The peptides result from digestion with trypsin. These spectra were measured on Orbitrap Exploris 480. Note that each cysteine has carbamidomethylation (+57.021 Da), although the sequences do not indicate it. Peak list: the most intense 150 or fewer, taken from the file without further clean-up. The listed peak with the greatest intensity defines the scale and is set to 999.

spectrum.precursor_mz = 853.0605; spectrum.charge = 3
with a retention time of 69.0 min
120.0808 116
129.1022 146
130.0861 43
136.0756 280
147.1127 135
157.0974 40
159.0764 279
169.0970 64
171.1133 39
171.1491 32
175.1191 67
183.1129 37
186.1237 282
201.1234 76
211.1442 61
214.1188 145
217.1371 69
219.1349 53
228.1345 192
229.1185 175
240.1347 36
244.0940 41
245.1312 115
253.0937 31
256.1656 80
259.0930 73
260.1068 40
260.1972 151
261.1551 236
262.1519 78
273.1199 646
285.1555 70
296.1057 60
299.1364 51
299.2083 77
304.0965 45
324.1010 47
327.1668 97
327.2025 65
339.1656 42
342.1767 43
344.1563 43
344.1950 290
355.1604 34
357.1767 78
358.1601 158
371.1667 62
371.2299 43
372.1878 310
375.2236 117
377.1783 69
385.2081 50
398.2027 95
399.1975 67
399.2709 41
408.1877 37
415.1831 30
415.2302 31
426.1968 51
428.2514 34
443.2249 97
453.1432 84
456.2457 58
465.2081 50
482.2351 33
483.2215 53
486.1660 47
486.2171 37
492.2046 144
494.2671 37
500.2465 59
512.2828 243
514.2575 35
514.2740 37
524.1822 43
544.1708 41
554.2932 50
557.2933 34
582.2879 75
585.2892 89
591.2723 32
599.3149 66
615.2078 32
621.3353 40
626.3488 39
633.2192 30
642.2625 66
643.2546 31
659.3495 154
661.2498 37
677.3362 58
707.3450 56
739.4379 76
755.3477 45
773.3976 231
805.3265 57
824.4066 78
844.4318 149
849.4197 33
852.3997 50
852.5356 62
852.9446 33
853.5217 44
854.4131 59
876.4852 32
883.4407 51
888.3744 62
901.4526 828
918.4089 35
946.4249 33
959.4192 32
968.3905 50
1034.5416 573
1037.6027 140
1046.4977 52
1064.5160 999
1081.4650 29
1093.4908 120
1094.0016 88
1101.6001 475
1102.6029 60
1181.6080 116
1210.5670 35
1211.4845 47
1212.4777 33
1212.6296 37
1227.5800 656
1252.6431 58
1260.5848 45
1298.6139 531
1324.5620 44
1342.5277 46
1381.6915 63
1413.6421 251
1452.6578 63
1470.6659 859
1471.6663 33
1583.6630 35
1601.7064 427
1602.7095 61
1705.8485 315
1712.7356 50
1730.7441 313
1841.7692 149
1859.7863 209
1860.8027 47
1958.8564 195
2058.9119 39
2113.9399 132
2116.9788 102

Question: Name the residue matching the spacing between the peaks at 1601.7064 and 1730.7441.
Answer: The separation is 129.0377, consistent with glutamate (E) at residue mass 129.0426.

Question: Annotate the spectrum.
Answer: F immonium = 120.0808; y1-H2O = 129.1022; y1-NH3 = 130.0861; Y immonium = 136.0756; y1 = 147.1127; int GV = 157.0974; b2 = 159.0764; int VA = 171.1133; int NV-CO = 186.1237; int VE-CO = 201.1234; int NV = 214.1188; int VAG = 228.1345; int VE = 229.1185; int GDA = 244.0940; int HD = 253.0937; int GVV = 256.1656; int EE = 259.0930; y2 = 260.1972; b3 = 273.1199; int ANV = 285.1555; int MGD = 304.0965; int VAGV = 327.2025; int NVAG = 342.1767; a4 = 344.1950; b4-NH3 = 355.1604; int VEE = 358.1601; b4 = 372.1878; y3 = 375.2236; int GVVE = 385.2081; a5 = 415.2302; b5-NH3 = 426.1968; b5 = 443.2249; b6-H2O = 482.2351; b6-NH3 = 483.2215; y4-H2O = 494.2671; b6 = 500.2465; y4 = 512.2828; b7-NH3 = 582.2879; b7 = 599.3149; y5 = 659.3495; y6 = 773.3976; y7 = 844.4318; y8-H2O = 883.4407; y8 = 901.4526; y9-H2O = 1046.4977; y9 = 1064.5160; y20(2+) = 1093.4908; y20(2+)+i = 1094.0016; y10 = 1227.5800; y11 = 1298.6139; y12 = 1413.6421; y13-H2O = 1452.6578; y13 = 1470.6659; y13+i = 1471.6663; y14 = 1601.7064; y14+i = 1602.7095; y15-H2O = 1712.7356; y15 = 1730.7441; y16-H2O = 1841.7692; y16 = 1859.7863; y16+i = 1860.8027; y17 = 1958.8564

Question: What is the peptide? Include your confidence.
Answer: SANVAGVVEEMGDAYYGANFHDLK
Confidence in the match: 99%